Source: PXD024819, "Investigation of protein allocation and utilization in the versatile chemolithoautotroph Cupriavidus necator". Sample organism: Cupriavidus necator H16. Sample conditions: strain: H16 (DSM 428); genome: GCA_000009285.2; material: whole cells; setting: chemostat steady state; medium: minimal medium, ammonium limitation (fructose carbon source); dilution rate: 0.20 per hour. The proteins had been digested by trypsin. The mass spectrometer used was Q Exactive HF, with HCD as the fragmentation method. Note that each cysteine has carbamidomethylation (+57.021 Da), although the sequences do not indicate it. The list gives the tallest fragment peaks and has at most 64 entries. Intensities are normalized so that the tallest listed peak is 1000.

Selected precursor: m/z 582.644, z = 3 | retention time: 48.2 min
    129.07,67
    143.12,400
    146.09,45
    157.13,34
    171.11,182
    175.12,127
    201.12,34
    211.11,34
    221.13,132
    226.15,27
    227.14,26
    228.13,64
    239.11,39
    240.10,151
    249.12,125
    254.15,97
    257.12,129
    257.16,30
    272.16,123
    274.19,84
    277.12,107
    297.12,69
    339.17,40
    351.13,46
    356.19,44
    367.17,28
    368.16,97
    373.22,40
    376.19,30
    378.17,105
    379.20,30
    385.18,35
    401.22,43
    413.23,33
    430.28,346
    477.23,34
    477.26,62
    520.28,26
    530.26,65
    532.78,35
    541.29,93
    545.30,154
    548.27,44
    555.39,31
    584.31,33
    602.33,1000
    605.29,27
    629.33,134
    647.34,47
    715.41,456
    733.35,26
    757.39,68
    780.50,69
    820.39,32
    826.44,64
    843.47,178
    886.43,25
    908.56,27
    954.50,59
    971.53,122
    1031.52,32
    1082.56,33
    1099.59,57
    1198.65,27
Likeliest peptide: GLTFEVQQQLGDGVVR (prob. 99%)
Molecular formula: C76H124N22O25
Theoretical neutral mass: 1744.9108 Da
Matched intensity: 83%
Backbone bonds with an ion: 12 of 15
Protein: ATP synthase subunit beta (atpD, Q0K5M7)
Protein's organism: Cupriavidus necator
Order not shown by the fragments: G1-L2, F4-E5, G13-V14
Peak identities: 143.12 is a2, 171.11 is b2, 175.12 is y1, 221.13 is internal TF-CO, 228.13 is internal VQ, 249.12 is internal TF, 254.15 is b3-H2O, 257.12 is internal QQ, 257.16 is y2-NH3, 272.16 is b3, 274.19 is y2, 277.12 is internal FE, 356.19 is internal VQQ, 376.19 is internal FEV, 378.17 is internal TFE, 385.18 is internal QQQ, 401.22 is b4-H2O, 413.23 is y8-H2O++, 430.28 is y4, 477.23 is internal TFEV, 477.26 is y9-H2O++, 520.28 is a5, 530.26 is b5-H2O, 541.29 is y10-H2O++, 545.30 is y5, 548.27 is b5, 584.31 is y6-H2O, 602.33 is y6, 629.33 is b6-H2O, 647.34 is b6, 715.41 is y7, 757.39 is b7-H2O, 826.44 is y8-NH3, 843.47 is y8, 886.43 is b8-NH3, 954.50 is y9-NH3, 971.53 is y9, 1031.52 is b9, 1082.56 is y10-NH3, 1099.59 is y10, 1198.65 is y11